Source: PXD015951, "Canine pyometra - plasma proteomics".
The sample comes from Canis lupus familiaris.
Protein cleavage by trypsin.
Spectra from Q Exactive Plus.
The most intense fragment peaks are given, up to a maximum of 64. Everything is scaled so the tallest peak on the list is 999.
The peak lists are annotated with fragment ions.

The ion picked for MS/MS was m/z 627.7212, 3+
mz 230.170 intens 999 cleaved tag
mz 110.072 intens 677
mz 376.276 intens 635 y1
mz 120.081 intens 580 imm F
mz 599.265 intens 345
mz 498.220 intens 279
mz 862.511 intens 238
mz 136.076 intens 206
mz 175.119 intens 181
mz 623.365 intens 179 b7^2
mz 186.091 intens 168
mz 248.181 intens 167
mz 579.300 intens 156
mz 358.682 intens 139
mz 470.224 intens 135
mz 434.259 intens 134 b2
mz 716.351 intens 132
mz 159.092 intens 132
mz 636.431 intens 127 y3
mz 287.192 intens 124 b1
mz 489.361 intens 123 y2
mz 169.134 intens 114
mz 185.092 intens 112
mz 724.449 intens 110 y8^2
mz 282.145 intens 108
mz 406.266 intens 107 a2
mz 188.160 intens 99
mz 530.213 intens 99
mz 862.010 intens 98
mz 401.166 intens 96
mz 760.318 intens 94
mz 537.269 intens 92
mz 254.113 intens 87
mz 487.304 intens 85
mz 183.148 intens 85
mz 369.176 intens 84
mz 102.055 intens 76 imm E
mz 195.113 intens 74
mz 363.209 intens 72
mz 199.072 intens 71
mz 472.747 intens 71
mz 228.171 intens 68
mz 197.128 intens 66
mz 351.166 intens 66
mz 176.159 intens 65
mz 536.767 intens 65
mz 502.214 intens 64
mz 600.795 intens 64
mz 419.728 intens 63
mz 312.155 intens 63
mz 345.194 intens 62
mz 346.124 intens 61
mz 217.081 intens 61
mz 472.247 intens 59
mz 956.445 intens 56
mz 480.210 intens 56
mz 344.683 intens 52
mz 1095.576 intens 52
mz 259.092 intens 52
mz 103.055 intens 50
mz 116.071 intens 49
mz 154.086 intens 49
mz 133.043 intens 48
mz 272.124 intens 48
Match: (+229.16)-GFPIK(+229.16)EDFLK(+229.16) - 99%
Molecular formula: C82[13C]12H148N15[15N]3O21; Precursor mass error: +2.0 ppm; Share of listed intensity explained: 35%; Bond coverage: 5 of 9; Residues the ladder does not order: P3-D7